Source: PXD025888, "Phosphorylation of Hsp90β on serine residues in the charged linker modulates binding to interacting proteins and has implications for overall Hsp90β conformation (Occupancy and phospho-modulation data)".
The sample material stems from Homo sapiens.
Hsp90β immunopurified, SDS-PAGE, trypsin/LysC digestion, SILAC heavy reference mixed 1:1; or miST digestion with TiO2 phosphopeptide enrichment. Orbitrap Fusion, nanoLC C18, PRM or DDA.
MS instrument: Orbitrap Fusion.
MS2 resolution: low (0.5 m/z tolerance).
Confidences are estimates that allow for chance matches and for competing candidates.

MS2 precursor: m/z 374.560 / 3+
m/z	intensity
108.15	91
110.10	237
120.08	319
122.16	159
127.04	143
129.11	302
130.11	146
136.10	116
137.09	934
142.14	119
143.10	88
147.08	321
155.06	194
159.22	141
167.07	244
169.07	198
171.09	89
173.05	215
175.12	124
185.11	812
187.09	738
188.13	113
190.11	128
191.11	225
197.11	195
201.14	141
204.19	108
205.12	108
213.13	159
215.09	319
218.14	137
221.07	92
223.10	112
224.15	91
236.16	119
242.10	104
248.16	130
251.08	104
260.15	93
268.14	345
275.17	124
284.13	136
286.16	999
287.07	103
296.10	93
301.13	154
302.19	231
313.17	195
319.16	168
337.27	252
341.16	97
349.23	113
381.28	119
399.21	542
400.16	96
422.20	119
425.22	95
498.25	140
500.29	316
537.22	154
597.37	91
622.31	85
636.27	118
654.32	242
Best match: K(+8.01)VTLGDTLTR(+10.01)
Certainty: 99%
Share of listed intensity explained: 29%
Bond coverage: 6 of 9
Organism: Homo sapiens
Measured neutral mass: 1120.658 Da
Order not fixed by the main ion series: K1-V2, L4-D6
Interpreted peaks: 167.07 is y1-H2O; 169.07 is b3 2+; 185.11 is y1; 218.14 is b2-H2O; 236.16 is b2; 286.16 is y2; 319.16 is b3-H2O; 381.28 is y3-H2O; 399.21 is y3; 400.16 is y3 iso1; 500.29 is y4; 622.31 is b6